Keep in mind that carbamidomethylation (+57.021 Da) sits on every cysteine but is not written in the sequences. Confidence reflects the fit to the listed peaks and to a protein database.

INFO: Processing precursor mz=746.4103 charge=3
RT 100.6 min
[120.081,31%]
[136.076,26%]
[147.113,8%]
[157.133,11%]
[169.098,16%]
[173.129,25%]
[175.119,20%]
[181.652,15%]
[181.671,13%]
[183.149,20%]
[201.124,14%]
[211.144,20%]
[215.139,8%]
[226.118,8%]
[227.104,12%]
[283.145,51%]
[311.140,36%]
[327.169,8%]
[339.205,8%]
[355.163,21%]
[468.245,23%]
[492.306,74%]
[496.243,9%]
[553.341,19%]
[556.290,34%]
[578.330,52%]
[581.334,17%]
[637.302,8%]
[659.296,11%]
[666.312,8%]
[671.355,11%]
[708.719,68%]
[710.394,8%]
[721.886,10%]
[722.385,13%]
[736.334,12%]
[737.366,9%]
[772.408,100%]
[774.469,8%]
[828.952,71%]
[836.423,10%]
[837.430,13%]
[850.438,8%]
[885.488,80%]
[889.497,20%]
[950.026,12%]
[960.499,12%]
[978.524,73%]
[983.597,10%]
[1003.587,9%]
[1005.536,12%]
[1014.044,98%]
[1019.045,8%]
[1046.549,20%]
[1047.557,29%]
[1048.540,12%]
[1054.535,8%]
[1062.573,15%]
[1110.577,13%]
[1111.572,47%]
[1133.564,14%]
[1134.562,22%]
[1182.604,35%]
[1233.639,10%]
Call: LPAGELITTADGDLRPIESIR [very strong]
Precursor mass error: +1.2 ppm; Taxon: Mycobacterium tuberculosis; Measured neutral mass: 2236.209 Da; Specificity: one end was not made by the enzyme; Residues whose order the peaks leave open: A10-D11, G12-D13, L14-I20
Ion assignments: 169.098 -> PA internal; 173.129 -> SI-28 internal; 175.119 -> y1; 183.149 -> a2; 201.124 -> SI internal; 211.144 -> b2; 215.139 -> IT internal; 226.118 -> PAG internal; 339.205 -> b4; 355.163 -> PAGE internal; 468.245 -> b5; 492.306 -> y8^2; 578.330 -> y10^2; 581.334 -> b6; 671.355 -> y12^2; 708.719 -> y20^3; 721.886 -> y13^2; 722.385 -> y13^2 13C; 772.408 -> y14^2; 828.952 -> y15^2; 885.488 -> y16^2; 950.026 -> y17^2; 978.524 -> y18^2; 983.597 -> y8; 1005.536 -> y19-17^2; 1014.044 -> y19^2; 1062.573 -> y20^2

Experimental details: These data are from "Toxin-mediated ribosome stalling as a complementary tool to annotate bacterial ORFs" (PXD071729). The specimen is from Mycobacterium tuberculosis H37Rv. Proteins were proteolysed with trypsin. Measured on Orbitrap Eclipse.